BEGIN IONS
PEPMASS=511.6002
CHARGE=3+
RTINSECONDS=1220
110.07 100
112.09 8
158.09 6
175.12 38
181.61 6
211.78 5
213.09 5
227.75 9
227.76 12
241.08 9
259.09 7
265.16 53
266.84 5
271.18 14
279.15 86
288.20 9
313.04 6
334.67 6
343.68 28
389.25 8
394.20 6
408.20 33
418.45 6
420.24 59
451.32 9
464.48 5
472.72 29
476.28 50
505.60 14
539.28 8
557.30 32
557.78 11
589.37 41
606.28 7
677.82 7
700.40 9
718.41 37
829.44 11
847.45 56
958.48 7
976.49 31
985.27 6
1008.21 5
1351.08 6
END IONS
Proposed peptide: (+304.21)-N(+0.98)HEEEISTLR (0.99)
Modified residues: a TMTpro tag on the N-terminus and deamidation on N1
Intensity explained: 80%
Bonds covered: 9 of 9
Protein: Keratin, type I cytoskeletal 19 (KRT19, P08727)
Position in protein: 217-226
Taxon: Homo sapiens
Residues whose order the peaks leave open: none
Fragment assignments:
mz,ion
175.12,y1 +R
288.20,y2 +L
389.25,y3 +T
476.28,y4 +S
589.37,y5 +I
718.41,y6 +E
847.45,y7 +E
976.49,y8 +E
420.24,b1 +(+304.21)-N(+0.98)
557.30,b2 +H
279.15,b2²⁺
343.68,b3²⁺ +E
408.20,b4²⁺ +E
472.72,b5²⁺ +E
158.09,y1-NH3
271.18,y2-NH3
700.40,y6-H2O
829.44,y7-H2O
958.48,y8-H2O
334.67,b3-H2O²⁺
505.60,prec-H2O³⁺
241.08,internal EE-H2O
259.09,internal EE
110.07,H immonium
112.09,R-NH3 immonium

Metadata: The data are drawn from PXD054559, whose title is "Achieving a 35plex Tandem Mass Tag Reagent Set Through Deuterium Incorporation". Source organism: Homo sapiens. The protease used was trypsin. Peptides were fragmented with HCD.